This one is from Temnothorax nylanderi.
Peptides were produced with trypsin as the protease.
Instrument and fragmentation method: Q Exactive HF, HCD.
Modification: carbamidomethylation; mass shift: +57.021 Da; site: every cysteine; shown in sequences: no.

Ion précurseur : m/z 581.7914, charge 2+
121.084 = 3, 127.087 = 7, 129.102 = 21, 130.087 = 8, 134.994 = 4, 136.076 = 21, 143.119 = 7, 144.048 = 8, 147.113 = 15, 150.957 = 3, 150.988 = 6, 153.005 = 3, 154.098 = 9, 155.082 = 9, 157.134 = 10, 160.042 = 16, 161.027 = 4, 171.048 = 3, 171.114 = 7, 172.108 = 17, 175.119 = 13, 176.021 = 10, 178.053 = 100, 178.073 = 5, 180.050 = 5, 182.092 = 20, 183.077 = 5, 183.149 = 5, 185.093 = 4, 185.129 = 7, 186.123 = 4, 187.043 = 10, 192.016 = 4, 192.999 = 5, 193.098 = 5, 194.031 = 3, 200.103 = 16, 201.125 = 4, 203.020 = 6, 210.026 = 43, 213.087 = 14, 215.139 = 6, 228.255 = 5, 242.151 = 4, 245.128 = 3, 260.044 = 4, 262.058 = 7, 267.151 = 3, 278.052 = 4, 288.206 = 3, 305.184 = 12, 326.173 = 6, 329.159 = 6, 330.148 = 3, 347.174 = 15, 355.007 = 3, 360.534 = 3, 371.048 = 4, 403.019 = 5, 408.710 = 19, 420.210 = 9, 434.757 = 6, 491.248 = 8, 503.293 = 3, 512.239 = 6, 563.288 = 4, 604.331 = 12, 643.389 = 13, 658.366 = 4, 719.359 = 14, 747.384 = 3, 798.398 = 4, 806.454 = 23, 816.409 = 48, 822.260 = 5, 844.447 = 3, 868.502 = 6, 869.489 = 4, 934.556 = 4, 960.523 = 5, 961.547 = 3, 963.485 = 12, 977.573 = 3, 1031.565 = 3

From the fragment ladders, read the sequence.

The precursor's neutral mass is 1161.568 Da, given m/z 581.7914 and charge 2+.

With water plus a proton (19.018) as the starting point, the y ladder from the C-terminus reads:
y1 147.113: +128.095 = K
y3 305.184: +158.071 = perhaps A + S, or G + T (order unknown)
y4 420.210: +115.026 = D
y5 491.248: +71.038 = A
y6 604.331: +113.083 = L/I
y7 719.359: +115.028 = D
y8 816.409: +97.050 = P
y9 963.485: +147.076 = F
Gap between the last y ion and the whole peptide (MH+): 199.09 = perhaps A + Q (order unknown)

b series read N-terminus first; origin at a proton (1.007):
b2 200.103: +199.096 = perhaps A + Q (order unknown)
b3 347.174: +147.071 = F

Sequence with mass gaps: [gap 199.096]FPDLAD[gap 158.071]K. L is written for L/I.

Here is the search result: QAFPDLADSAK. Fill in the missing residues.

199.096 Da is QA, whose residues add up to 199.096.
158.071 Da is SA, whose residues add up to 158.069.
Whole peptide: calculated 1161.567 Da, measured 1161.568.

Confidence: 0.99
Peak assignments:
129.102	y1-H2O
130.087	y1-NH3
147.113	y1
172.108	a2
182.092	b2-H2O
183.077	b2-NH3
200.103	b2
201.125	y2-NH3
305.184	y3
326.173	int PDL
329.159	b3-H2O
330.148	b3-NH3
347.174	b3
408.710	y8²⁺
420.210	y4
491.248	y5
512.239	int PDLAD
604.331	y6
719.359	y7
798.398	y8-H2O
816.409	y8
963.485	y9